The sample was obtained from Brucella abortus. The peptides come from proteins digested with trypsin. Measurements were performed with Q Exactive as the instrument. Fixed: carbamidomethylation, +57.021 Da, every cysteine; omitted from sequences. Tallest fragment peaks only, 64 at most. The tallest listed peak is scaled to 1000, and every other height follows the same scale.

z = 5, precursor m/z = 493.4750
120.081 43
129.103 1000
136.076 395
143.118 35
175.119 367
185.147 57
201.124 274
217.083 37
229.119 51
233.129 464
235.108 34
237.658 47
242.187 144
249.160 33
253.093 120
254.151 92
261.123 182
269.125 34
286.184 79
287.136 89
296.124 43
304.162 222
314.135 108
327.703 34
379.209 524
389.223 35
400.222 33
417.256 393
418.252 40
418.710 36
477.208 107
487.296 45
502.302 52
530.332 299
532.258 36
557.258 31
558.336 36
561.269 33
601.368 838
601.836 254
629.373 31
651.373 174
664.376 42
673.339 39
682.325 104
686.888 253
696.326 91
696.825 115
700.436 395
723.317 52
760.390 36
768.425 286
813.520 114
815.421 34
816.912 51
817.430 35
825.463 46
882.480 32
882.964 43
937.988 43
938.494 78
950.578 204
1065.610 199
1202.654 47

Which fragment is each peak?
{"y1": 175.119, "y2": 304.162, "y4": 530.332, "y5": 601.368, "y6": 700.436, "y7": 813.520, "y8": 950.578, "y9": 1065.610, "y10^2+": 601.836, "y11^2+": 651.373, "y12^2+": 686.888, "y13^2+": 768.425, "y15^2+": 882.480, "b2": 242.187, "b4": 502.302, "y2-17": 287.136, "y3-17": 400.222, "b14-18^2+": 816.912, "internal DI-28": 201.124, "internal TD": 217.083, "internal DI": 229.119, "internal PY-28": 233.129, "internal YA": 235.108, "internal HD": 253.093, "internal PY": 261.123, "internal PTD-18": 296.124, "internal PTD": 314.135, "imm. Y": 136.076}

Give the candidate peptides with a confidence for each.
LKPYPTDIYAVHDHLVALIER (prob. 0.99)

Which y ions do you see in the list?
y1, y2, y4, y5, y6, y7, y8, y9, y10, y11, y12, y13 and y15.